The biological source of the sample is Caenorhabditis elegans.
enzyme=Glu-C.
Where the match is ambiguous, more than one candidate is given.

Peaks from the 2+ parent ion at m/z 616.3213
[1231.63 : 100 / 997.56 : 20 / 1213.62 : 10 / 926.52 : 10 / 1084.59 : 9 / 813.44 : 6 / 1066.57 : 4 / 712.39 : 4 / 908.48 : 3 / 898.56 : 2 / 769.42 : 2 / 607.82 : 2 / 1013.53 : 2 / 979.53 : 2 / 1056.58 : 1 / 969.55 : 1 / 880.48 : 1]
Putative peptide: FAIRSHTLASE
Estimated probability: 99%
Elemental formula: C54H86N16O17
Theoretical neutral mass: 1230.6357 Da
Backbone bonds with an ion: 6 of 10
Source protein: Probable 3-ketoacyl-CoA thiolase (hadb-1, P34255)
Location: 216-226
Species: Caenorhabditis elegans
Order not shown by the fragments: F1-A2, I3-H6
Peak annotations:
607.82 precursor-NH3 2+
712.39 b6
813.44 b7
926.52 b8
997.56 b9
1013.53 y9
1066.57 b10-H2O
1084.59 b10
1231.63 precursor